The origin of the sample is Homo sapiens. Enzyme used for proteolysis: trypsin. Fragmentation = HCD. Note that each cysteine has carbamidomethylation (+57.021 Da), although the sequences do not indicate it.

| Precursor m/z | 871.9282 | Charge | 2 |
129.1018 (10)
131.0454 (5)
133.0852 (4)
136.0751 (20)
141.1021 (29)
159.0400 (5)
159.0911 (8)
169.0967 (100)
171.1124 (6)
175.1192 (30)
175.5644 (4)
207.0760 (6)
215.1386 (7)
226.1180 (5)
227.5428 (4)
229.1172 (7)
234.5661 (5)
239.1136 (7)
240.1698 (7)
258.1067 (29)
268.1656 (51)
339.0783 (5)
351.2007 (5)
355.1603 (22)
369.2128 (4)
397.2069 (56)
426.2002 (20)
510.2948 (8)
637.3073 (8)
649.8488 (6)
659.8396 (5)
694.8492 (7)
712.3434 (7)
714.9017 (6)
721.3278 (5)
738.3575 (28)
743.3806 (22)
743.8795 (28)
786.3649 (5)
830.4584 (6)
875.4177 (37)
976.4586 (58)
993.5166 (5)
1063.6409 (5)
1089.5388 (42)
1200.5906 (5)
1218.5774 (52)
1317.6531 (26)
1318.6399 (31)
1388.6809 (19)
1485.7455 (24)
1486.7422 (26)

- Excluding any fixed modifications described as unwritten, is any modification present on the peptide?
  Yes, as follows: carbamylation on the N-terminus.

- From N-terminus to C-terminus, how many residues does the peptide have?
  Peptide length = 14 residues.

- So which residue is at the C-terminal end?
  Arginine (R).

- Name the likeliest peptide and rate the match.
  [Carbamyl]-DVPAVEITHTFWER (prob. 0.99)

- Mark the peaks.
  a1: 131.0454
int PA-CO: 141.1021
b1: 159.0400
W immonium: 159.0911
int PA: 169.0967
int AV: 171.1124
y1: 175.1192
int IT: 215.1386
int VE: 229.1172
int TH: 239.1136
b2: 258.1067
int VPA: 268.1656
b3: 355.1603
int PAVE: 397.2069
b4: 426.2002
int PAVEI: 510.2948
y4: 637.3073
y11(2+): 694.8492
y5-NH3: 721.3278
y5: 738.3575
y12(2+): 743.3806
y12(2+) iso1: 743.8795
y6: 875.4177
y7: 976.4586
y8: 1089.5388
y9-H2O: 1200.5906
y9: 1218.5774
y10: 1317.6531
y11: 1388.6809
y12: 1485.7455
y12 iso1: 1486.7422

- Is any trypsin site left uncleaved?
  No, none.

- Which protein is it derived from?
  Amine oxidase [flavin-containing] A (MAOA, P21397), residues 480 to 493.

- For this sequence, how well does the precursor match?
  Calculated m/z 871.9285 implies an error of -0.3 ppm.

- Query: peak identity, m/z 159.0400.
  The signal at m/z 159.0400 is annotated b1: the first residue (D), charge 1+.